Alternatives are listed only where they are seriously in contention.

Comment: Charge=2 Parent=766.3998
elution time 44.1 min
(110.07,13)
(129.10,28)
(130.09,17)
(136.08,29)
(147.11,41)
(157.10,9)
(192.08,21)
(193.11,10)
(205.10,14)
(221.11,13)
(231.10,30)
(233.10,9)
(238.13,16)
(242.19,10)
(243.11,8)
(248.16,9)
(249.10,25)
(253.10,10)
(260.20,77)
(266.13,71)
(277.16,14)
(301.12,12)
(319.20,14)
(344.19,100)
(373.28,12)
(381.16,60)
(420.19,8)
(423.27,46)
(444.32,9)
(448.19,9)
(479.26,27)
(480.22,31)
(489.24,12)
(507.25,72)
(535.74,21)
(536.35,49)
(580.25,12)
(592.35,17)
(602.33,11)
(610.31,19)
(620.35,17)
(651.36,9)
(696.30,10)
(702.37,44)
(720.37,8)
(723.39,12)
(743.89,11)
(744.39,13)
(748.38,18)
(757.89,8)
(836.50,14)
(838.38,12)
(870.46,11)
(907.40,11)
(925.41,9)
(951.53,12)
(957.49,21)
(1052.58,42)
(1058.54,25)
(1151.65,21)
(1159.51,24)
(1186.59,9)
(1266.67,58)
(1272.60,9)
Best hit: (+57.02)-AHDVTDAASYAILK (0.50); alternatively AH(+57.02)DVTDAASYAILK (0.30)
Marked peaks (first sequence): 110.07 [H immonium], 129.10 [y1-H2O], 130.09 [y1-NH3], 136.08 [Y immonium], 147.11 [y1], 238.13 [a2], 242.19 [y2-H2O], 253.10 [int HD], 260.20 [y2], 266.13 [b2], 373.28 [y3], 381.16 [b3], 444.32 [y4], 480.22 [b4], 535.74 [b10-H2O 2+], 696.30 [b6], 702.37 [y13 2+], 757.89 [precursor-NH3 2+], 836.50 [y8], 838.38 [b8], 907.40 [b9-H2O], 925.41 [b9], 951.53 [y9], 1052.58 [y10], 1151.65 [y11], 1159.51 [b11], 1266.67 [y12], 1272.60 [b12]

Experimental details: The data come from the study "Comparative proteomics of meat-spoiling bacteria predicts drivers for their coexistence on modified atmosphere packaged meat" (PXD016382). Experimental condition: material: bacterial cells; medium: meat simulation medium; time: exponential growth phase. Digestion protease: trypsin. The instrument was Q Exactive HF-X, and the fragmentation method was HCD.